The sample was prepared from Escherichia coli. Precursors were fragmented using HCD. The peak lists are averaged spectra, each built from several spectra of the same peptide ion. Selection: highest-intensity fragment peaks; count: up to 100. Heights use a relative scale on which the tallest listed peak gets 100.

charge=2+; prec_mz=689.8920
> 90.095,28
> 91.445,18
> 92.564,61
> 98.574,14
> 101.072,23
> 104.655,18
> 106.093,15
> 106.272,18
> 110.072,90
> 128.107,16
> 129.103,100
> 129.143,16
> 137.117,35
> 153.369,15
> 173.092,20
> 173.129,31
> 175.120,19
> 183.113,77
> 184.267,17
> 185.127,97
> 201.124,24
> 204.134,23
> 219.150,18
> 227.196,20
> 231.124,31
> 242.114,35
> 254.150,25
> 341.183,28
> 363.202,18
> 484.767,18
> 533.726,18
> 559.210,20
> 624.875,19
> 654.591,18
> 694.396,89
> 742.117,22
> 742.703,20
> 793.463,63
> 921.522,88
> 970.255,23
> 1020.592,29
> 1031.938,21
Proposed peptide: VTASVQVTNTGK[Label:13C(6)15N(2)]R[Label:13C(6)15N(4)]
Probability correct: 99%
Elemental formula: C44[13C]12H101N13[15N]6O20
Calculated mass: 1377.7695 Da
Organism: Escherichia coli
Order not shown by the fragments: V1-T2, A3-S4, T8-K12
Peak annotations: y1 at 185.127; y6 at 694.396; y7 at 793.463; y8 at 921.522; y9 at 1020.592; b2 at 201.124; b2-H2O at 183.113; b3-H2O at 254.150; b4-H2O at 341.183; a2 at 173.129; imm Q at 101.072